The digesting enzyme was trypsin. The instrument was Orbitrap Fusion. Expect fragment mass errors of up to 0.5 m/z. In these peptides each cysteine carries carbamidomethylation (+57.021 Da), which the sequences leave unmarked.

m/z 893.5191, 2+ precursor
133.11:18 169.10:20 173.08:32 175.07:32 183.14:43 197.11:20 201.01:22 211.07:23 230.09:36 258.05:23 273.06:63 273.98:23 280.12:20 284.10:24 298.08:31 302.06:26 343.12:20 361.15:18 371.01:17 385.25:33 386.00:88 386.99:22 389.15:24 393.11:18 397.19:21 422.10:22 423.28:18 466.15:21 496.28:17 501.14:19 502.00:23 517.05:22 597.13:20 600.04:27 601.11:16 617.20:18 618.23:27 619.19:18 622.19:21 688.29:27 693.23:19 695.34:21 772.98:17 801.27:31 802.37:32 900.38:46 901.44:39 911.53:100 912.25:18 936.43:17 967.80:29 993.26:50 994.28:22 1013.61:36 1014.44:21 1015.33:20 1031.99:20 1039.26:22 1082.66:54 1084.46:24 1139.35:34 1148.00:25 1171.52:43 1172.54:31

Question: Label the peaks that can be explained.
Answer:
m/z 175.07: y1 +R
m/z 389.15: y3 +TL
m/z 617.20: y5 +LD
m/z 688.29: y6 +A
m/z 801.27: y7 +I
m/z 900.38: y8 +V
m/z 1013.61: y9 +L
m/z 1084.46: y10 +A
m/z 1171.52: y11 +S
m/z 201.01: b2 +TV
m/z 302.06: b3 +T
m/z 502.00: b5 +EA
m/z 183.14: b2-H2O
m/z 284.10: b3-H2O
m/z 597.13: b6-H2O
m/z 173.08: a2
m/z 1014.44: y9 M+1
m/z 1172.54: y11 M+1

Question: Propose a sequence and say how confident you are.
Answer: TVTEALSALVIALDTLR
P(correct): 99%
Lower-ranked matches: n/a